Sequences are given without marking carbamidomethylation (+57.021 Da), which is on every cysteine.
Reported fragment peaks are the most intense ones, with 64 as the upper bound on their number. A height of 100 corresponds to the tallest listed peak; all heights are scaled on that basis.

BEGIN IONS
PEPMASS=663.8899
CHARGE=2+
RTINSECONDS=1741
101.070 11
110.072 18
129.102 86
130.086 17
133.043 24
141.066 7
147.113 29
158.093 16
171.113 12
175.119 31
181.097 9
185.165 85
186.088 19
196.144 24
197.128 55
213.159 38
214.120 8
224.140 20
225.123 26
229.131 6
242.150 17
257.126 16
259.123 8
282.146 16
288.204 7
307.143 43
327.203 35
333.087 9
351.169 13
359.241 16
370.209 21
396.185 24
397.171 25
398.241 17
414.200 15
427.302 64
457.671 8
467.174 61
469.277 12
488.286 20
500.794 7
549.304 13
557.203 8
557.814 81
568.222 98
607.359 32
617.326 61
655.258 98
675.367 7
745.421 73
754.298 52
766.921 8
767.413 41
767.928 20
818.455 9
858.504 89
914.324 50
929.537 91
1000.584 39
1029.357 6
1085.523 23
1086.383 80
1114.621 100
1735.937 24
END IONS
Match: LVNAALKEEIAR
P(correct): 0.99
Modifications: none; Calculated monoisotopic mass: 1325.7667 Da; Intensity explained: 43%; Cleavages seen: 9 of 11; From protein: BolA-like protein (SMACR_06412, A0A8S8ZDF5); Organism: Sordaria macrospora
Peak assignments:
- y(10), 1114.621
- y(8), 929.537
- y(7), 858.504
- a(2), 185.165
- y(10)^2, 557.814
- y(6), 745.421
- y(5), 617.326
- y(9), 1000.584
- b(2), 213.159
- b(3), 327.203
- y(1), 175.119
- int NAAL, 370.209
- y(4), 488.286
- int NA, 186.088
- b(4), 398.241
- y(3), 359.241
- y(1)-NH3, 158.093
- int NAA, 257.126
- y(10)-NH3^2, 549.304
- b(5), 469.277
- int VN, 214.120
- y(9)^2, 500.794
- y(2)-NH3, 229.131
Further peaks fit a co-eluting peptide: QLGDCWTCCK, charge 2, m/z 664.26; its peaks: y(1) 147.113, b(2) 242.150, y(2) 307.143, b(4) 414.200, y(3) 467.174, y(4) 568.222, y(5) 754.298, y(7) 1029.357, y(8) 1086.383

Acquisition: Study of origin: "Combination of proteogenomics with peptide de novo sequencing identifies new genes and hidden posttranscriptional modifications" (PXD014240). Species of origin: Sordaria macrospora. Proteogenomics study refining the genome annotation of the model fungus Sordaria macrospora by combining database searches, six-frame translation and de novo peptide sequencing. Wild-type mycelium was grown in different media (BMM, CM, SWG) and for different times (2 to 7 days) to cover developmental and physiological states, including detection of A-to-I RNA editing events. Experimental condition: strain: R19027 (wild type); genotype: wild type; genome: PRJNA391581; material: mycelium; time: 7 days; medium: BMM liquid medium; method: trypsin digestion, pH 8. Digestion: trypsin.